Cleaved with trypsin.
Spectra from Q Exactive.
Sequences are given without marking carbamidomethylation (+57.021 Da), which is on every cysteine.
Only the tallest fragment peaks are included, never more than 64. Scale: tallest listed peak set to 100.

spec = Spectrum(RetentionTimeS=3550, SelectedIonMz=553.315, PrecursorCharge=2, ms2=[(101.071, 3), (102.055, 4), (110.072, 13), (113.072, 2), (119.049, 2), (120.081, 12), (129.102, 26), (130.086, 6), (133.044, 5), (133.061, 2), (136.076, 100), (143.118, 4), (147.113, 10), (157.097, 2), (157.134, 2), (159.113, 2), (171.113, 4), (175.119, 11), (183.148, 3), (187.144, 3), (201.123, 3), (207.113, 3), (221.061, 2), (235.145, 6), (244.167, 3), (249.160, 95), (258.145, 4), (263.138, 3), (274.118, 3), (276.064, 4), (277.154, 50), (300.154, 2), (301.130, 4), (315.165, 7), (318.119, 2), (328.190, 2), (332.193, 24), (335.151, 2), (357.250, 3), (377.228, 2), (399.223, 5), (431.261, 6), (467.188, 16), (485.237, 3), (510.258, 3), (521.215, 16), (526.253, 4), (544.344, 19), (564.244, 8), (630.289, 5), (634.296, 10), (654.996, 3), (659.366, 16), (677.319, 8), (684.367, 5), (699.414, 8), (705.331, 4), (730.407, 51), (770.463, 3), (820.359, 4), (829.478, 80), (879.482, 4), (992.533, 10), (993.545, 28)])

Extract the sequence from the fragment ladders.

The 2+ precursor ion, m/z 553.315, has neutral mass 1104.615 Da.

y ladder, read from the C-terminal end, beginning with water plus a proton (19.018):
y1 147.113: +128.095 = K
y3 332.193: +185.080 = a gap that could be A + N, or G + Q
y4 431.261: +99.068 = V
y5 544.344: +113.083 = L/I
y6 659.366: +115.022 = D
y7 730.407: +71.041 = A
y8 829.478: +99.071 = V
y9 992.533: +163.055 = Y
From the last y ion to the whole peptide (MH+): 113.09 = L/I

Combined: LYVADLV{185.080}K. These steps give only the mass of each gap. Any L could be I.

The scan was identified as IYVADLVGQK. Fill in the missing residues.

185.080: GQ, 185.080 by calculation
Peptide mass: 1104.618 Da (calculated).

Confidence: 99%
Identified fragments: Y immonium = 136.08; a2 = 249.16; y8 = 829.48; y7 = 730.41; b2 = 277.15; y1-18 = 129.10; y3 = 332.19; y5 = 544.34; y6 = 659.37; y9 = 992.53; y1 = 147.11; y3-17 = 315.17; y4 = 431.26; y1-17 = 130.09; YV-28 internal = 235.15; VADL internal = 399.22; y2-17 = 258.15; VA internal = 171.11; VA-28 internal = 143.12; Q immonium = 101.07; YV internal = 263.14; ADL internal = 300.15; VG internal = 157.10